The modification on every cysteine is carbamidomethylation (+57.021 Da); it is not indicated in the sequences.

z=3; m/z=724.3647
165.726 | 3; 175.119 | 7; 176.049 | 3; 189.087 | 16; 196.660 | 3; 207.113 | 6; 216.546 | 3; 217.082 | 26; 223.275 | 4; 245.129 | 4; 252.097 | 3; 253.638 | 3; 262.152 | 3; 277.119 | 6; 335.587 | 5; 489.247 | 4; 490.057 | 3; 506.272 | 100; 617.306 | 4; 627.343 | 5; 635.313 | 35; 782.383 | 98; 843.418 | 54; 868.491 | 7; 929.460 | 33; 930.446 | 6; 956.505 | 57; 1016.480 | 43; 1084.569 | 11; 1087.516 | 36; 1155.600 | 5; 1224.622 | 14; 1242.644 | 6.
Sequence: SEIERLDIQASFFEPFSR - 99%
Monoisotopic mass: 2170.0695 Da
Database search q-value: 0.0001
From protein: Putative methyltransferase (NVIE_026460, A0A060HP86)
Residues: 24-41
Neutral mass: 2170.072 Da
Residues whose order the peaks leave open: S1-E2, I3-D7, P15-F16
Ion assignments:
165.726 | 3 "?"; 175.119 | 7 "y1"; 176.049 | 3 "?"; 189.087 | 16 "a2"; 196.660 | 3 "?"; 207.113 | 6 "?"; 216.546 | 3 "?"; 217.082 | 26 "b2"; 223.275 | 4 "?"; 245.129 | 4 "y2-NH3"; 252.097 | 3 "?"; 253.638 | 3 "y4++"; 262.152 | 3 "y2"; 277.119 | 6 "FE internal"; 335.587 | 5 "?"; 489.247 | 4 "y4-NH3"; 490.057 | 3 "?"; 506.272 | 100 "y4"; 617.306 | 4 "y5-H2O"; 627.343 | 5 "?"; 635.313 | 35 "y5"; 782.383 | 98 "y6"; 843.418 | 54 "b7"; 868.491 | 7 "?"; 929.460 | 33 "y7"; 930.446 | 6 "?"; 956.505 | 57 "b8"; 1016.480 | 43 "y8"; 1084.569 | 11 "b9"; 1087.516 | 36 "y9"; 1155.600 | 5 "b10"; 1224.622 | 14 "b11-H2O"; 1242.644 | 6 "b11".

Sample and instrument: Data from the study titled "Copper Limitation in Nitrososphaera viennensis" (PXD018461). The material is from Nitrososphaera viennensis EN76. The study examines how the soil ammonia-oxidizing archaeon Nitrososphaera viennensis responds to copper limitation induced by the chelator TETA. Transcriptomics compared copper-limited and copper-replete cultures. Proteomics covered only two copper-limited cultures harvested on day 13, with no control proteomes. Sample details: strain: EN76; material: cells; treatment: copper limitation (TETA chelator); time: 13 days; extract: TRIzol protein extract. The protein sample was treated with trypsin for digestion. Mass spectrometer used: Q Exactive Plus. Fragment peaks have been charge-reduced to 1+ wherever their charge could be determined.